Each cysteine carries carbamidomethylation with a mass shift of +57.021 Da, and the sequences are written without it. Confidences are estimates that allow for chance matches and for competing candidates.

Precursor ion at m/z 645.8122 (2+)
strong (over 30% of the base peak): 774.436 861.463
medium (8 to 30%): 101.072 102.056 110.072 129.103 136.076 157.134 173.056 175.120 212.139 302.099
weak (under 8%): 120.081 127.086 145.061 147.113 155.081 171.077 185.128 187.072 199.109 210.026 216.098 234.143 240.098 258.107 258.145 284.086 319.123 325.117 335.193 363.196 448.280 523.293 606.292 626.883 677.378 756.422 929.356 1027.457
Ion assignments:
774.44 → y8
861.46 → y9
102.06 → immonium E
129.10 → y1-H2O
101.07 → immonium Q
302.10 → b3
173.06 → b2
147.11 → y1
187.07 → internal-GE
258.11 → internal-EQ
240.10 → internal-EQ-H2O
216.10 → internal-QS
145.06 → a2
234.14 → y2
155.08 → internal-PG
284.09 → b3-H2O
335.19 → y3
127.09 → internal-PG-CO
677.38 → y7
448.28 → y4
756.42 → y8-H2O
Rank 1: DGEQSPGATLTSK
How sure: 0.99
Modifications: none
Molecular formula: C52H87N15O23
Mass error: -0.1 ppm
Backbone bonds with an ion: 9 of 12

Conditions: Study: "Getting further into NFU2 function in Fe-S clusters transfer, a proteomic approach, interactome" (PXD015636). This one is from Arabidopsis thaliana. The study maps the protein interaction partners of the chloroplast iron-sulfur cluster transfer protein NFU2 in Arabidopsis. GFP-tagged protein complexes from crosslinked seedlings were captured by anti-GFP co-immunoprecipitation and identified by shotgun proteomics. The protease used was trypsin. The spectra were recorded on Q Exactive. Charge deconvolution was applied to those fragments whose charge was readable.